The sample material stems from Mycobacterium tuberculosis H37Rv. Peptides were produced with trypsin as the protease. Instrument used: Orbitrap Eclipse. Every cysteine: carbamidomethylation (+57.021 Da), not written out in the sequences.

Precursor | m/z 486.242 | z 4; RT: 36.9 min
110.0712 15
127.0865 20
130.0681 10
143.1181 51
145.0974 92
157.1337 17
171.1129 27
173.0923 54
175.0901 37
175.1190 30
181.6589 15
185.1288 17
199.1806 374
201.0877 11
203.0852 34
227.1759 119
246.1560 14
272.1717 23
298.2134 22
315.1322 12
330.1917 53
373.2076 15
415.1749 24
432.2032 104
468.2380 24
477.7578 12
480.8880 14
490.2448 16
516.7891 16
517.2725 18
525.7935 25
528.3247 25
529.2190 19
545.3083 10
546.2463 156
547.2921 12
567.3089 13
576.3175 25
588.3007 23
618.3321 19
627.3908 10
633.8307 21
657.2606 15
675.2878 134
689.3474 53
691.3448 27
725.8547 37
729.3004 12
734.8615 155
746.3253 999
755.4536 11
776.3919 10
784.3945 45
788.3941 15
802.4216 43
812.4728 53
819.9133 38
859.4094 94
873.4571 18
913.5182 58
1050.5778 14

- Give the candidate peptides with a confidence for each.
  TAMAVSDDTHTGGAVQKPR (prob. 99%)

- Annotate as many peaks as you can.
  110.0712 = imm(H), 145.0974 = a2, 173.0923 = b2, 175.1190 = y1, 272.1717 = y2, 490.2448 = y14(3+), 516.7891 = y10-H2O(2+), 525.7935 = y10(2+), 528.3247 = y4, 567.3089 = y11-H2O(2+), 576.3175 = y11(2+), 627.3908 = y5, 633.8307 = y12(2+), 691.3448 = y13(2+), 725.8547 = y14-H2O(2+), 734.8615 = y14(2+), 755.4536 = y7, 784.3945 = y15(2+), 812.4728 = y8, 819.9133 = y16(2+), 913.5182 = y9, 1050.5778 = y10